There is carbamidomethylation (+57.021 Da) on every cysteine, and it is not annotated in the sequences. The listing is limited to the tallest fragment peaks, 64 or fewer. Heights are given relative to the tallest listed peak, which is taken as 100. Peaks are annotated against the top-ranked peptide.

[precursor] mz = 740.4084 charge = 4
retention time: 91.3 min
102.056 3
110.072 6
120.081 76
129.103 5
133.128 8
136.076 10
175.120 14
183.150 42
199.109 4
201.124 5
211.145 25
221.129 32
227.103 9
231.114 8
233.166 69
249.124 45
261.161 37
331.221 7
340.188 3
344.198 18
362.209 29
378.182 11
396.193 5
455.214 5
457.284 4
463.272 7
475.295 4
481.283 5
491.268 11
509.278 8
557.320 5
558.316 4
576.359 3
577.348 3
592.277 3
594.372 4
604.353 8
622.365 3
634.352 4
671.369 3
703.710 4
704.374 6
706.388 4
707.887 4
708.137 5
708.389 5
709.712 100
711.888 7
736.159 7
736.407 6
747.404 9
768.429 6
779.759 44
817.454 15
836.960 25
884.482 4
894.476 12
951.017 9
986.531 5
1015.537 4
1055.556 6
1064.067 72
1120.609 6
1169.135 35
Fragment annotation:
mz,ion
175.120,y1 +R
331.221,y2 +R
557.320,y4 +PE
711.888,y11 2+
768.429,y12 2+ +I
836.960,y13 2+ +H
894.476,y14 2+ +D
951.017,y15 2+ +I
634.352,y15 3+
1015.537,y16 2+ +E
1064.067,y17 2+ +P
709.712,y17 3+
1120.609,y18 2+ +L
747.404,y18 3+
1169.135,y19 2+ +P
779.759,y19 3+
817.454,y20 3+ +L
261.161,b2 +LF
362.209,b3 +T
509.278,b4 +F
622.365,b5 +L
1055.556,y17-NH3 2+
344.198,b3-H2O
491.268,b4-H2O
604.353,b5-H2O
233.166,a2
481.283,a4
594.372,a5
736.159,precursor-NH3 4+
183.150,internal LP-CO
199.109,internal PE-CO
211.145,internal LP
221.129,internal FT-CO
227.103,internal PE
231.114,internal FT-H2O
249.124,internal FT
340.188,internal LPE
378.182,internal FTF-H2O
396.193,internal FTF
455.214,internal PEID
592.277,internal PEIDH
102.056,immonium E
110.072,immonium H
120.081,immonium F
736.407,precursor-NH3 4+ isotope
Peptide candidates:
1. LFTFLPLPEIDHIMQLHVKEPERR (prob. 99%)
PTMs: none; Bonds covered: 15 of 23; Source protein: Tyrosine--tRNA ligase, mitochondrial (YARS2, Q9Y2Z4); Position in protein: 320-343; Order taken from the database: L1-F2, M14-E20, P21-E22

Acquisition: The sample material stems from Homo sapiens. Sample details: extract: whole proteome; method: triplex SILAC (light/medium/heavy), basic reversed-phase fractionation, Q Exactive; silac mix: light DMSO, medium lenalidomide 1 uM, heavy lenalidomide 10 uM; fraction: 14. The proteins had been digested by trypsin. Peptide fragmentation: HCD.